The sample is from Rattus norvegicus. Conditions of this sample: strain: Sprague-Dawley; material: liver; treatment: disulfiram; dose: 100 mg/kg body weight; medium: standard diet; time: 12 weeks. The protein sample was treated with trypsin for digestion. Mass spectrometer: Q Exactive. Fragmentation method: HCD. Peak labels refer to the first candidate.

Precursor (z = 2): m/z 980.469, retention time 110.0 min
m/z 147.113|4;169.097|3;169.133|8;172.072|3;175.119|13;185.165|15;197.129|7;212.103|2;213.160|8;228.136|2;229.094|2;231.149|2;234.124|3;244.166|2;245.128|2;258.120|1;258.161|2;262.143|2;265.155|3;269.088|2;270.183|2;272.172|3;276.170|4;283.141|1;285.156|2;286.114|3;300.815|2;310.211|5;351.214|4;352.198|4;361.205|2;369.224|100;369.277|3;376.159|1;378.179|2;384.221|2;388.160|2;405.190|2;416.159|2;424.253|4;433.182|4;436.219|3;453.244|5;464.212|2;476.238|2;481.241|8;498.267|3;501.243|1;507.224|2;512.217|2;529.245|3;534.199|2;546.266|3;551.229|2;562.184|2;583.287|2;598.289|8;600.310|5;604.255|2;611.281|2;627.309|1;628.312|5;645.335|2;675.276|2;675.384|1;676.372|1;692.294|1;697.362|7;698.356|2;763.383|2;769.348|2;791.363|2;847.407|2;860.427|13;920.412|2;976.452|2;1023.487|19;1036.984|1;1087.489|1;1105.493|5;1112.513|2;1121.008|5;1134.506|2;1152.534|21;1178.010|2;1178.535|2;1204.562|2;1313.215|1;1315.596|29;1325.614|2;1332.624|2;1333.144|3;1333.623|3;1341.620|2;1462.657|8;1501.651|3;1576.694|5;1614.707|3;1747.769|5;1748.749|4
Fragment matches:
y1 +R: 175.119
y2 +P: 272.172
y3 +P: 369.224
y5 +ND: 598.289
y6 +V: 697.362
y7 +Y: 860.427
y8 +Y: 1023.487
y9 +E: 1152.534
y10 +Y: 1315.596
y11 +F: 1462.657
y12 +N: 1576.694
y14 +GN: 1747.769
b2 +VL: 213.160
b3 +G: 270.183
b4 +N: 384.221
b5 +N: 498.267
b6 +F: 645.335
y3-H2O: 351.214
y3-NH3: 352.198
b5-NH3: 481.241
b6-NH3: 628.312
b7-NH3: 791.363
b8-NH3: 920.412
a2: 185.165
int(GN): 172.072
int(NN): 229.094
int(LGN): 285.156
int(GNN): 286.114
int(NNF): 376.159
int(GNNF): 433.182
Peptide call: VLGNNFYEYYVNDPPR - almost certain, 99%
PTMs: none; Formula: C91H126N22O27; Monoisotopic mass: 1958.9163 Da; Backbone bonds with an ion: 13 of 15; Organism: Rattus norvegicus; Residues whose order the peaks leave open: V1-L2, N12-D13
Probable co-eluting peptide: KFPVLNPATEEVIC[+57.0215]HVEEGDKADVDK, charge 3, m/z 980.49; its peaks: y1 147.113, b2 276.170, y3 361.205, y4 476.238, y9 976.452, y10 1105.493, y11 1204.562, y12 1341.620, y13 1501.651